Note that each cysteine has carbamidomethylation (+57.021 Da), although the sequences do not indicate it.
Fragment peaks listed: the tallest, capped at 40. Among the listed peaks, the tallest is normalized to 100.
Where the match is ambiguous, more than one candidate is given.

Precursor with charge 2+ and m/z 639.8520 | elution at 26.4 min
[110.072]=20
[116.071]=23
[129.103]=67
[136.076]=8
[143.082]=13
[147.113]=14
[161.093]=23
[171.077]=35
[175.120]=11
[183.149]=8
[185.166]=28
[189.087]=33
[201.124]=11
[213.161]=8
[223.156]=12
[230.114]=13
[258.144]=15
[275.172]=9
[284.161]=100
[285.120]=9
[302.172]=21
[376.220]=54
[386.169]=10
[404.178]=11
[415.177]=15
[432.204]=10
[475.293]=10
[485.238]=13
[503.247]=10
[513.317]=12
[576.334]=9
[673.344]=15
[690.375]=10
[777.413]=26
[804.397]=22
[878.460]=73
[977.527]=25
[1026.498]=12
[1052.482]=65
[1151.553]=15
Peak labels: 129.103 [y1-H2O+], 147.113 [y1+], 161.093 [a2+], 171.077 [b2-H2O+], 185.166 [int. LV-CO], 189.087 [b2+], 201.124 [int. VT], 213.161 [int. LV], 230.114 [int. TQ], 258.144 [y2-NH3+], 275.172 [y2+], 284.161 [b3-H2O+], 302.172 [b3+], 376.220 [y3+], 404.178 [int. TSNT], 475.293 [y4+], 576.334 [y5+], 690.375 [y6+], 777.413 [y7+], 878.460 [y8+], 977.527 [y9+]
Rank 1: STLVTSNTVTQK
Estimated probability: 99%
Not ruled out: -
Modifications: none | Formula: C53H95N15O21 | Mass error: +5.3 ppm | Matched intensity: 66% | Bond coverage: 10 of 11 | Source protein: Methyl-accepting chemotaxis protein (HMPREF9195_00648, A0AA87THF8) | Residues: 479-490 | Observed mass: 1277.689 Da | Stretches of unproven order: S1-T2
Probably mixed in: KVSYEIQPCR [z=2] - 175.120 [y1+], 432.204 [y3+], 673.344 [y5+], 1052.482 [y8+], 1151.553 [y9+]

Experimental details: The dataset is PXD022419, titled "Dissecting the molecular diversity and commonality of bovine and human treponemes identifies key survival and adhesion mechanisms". Recorded for this sample: material: cell pellet. Digestion was done with trypsin. The mass spectrometer used for acquisition was Q Exactive.